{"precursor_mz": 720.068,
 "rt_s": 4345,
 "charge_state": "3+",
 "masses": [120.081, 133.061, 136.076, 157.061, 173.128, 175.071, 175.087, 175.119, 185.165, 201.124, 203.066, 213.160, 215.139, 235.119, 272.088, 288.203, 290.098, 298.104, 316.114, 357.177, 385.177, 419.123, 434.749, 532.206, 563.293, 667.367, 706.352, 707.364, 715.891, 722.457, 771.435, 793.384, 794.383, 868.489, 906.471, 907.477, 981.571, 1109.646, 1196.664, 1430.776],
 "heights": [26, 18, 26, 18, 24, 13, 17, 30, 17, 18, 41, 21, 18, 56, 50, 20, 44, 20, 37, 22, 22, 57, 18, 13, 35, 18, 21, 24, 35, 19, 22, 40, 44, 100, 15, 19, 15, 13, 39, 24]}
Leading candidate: SDSILVIPHSQLPPVASELR - 0.99
Mods: none
Chemical formula: C96H160N26O30
Calculated mass: 2157.1794 Da
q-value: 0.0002
Explained peaks: 868.489 y(8), 235.119 int. PH, 272.088 b(3)-H2O, 290.098 b(3), 203.066 b(2), 1196.664 y(11), 715.891 y(13)²⁺, 563.293 int. PHSQL, 175.119 y(1), 1430.776 y(13), 173.128 int. SI-CO, 771.435 y(7), 213.160 int. LV, 288.203 y(2), 201.124 int. SI, 434.749 y(8)²⁺, 667.367 y(12)²⁺, 185.165 int. LV-CO, 981.571 y(9), 175.071 a(2)

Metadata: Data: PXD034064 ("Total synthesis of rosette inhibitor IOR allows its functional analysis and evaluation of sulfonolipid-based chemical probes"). The digest was prepared with trypsin.